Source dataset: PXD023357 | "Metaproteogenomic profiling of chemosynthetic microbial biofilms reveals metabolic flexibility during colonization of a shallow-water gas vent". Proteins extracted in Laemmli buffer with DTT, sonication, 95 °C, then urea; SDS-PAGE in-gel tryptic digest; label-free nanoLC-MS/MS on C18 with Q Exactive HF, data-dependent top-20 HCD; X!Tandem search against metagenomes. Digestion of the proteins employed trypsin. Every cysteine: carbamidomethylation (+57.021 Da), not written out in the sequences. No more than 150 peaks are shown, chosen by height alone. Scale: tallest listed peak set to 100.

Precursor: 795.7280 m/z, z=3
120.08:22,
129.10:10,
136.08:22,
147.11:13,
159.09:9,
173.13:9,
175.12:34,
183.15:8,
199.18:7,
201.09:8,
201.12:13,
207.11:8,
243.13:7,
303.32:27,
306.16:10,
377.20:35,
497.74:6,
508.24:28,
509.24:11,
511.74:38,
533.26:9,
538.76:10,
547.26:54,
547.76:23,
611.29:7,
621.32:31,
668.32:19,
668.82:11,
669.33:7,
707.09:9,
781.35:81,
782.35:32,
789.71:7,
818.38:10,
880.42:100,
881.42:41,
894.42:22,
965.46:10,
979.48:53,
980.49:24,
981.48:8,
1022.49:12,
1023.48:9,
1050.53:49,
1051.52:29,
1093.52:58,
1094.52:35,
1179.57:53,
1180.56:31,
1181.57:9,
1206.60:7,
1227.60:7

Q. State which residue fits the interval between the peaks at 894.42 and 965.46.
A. A gap of 71.04 fits alanine (A), residue mass 71.04.

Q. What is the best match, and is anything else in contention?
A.
#1 GQLGHCLGAAGAIEAVVCLMAMR (very high, 99%)

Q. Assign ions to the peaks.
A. {"175.12": "y1", "201.09": "EA internal", "243.13": "IE internal", "306.16": "y2", "377.20": "y3", "508.24": "y4", "509.24": "y4+i", "511.74": "b11(2+)", "538.76": "b12-17(2+)", "547.26": "b12(2+)", "547.76": "b12(2+)+i", "621.32": "y5", "668.32": "b14(2+)", "668.82": "b14(2+)+i", "669.33": "b14(2+)+2i", "781.35": "y6", "782.35": "y6+i", "880.42": "y7", "881.42": "y7+i", "894.42": "b9", "965.46": "b10", "979.48": "y8", "980.49": "y8+i", "981.48": "y8+2i", "1022.49": "b11", "1023.48": "b11+i", "1050.53": "y9", "1051.52": "y9+i", "1093.52": "b12", "1094.52": "b12+i", "1179.57": "y10", "1180.56": "y10+i", "1181.57": "y10+2i", "1206.60": "b13"}

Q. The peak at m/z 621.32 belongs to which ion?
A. m/z 621.32 represents y5, namely the last 5 residues (LMAMR), charge 1+.

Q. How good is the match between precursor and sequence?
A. The calculated m/z equals 795.7268; accordingly, the error equals +1.5 ppm.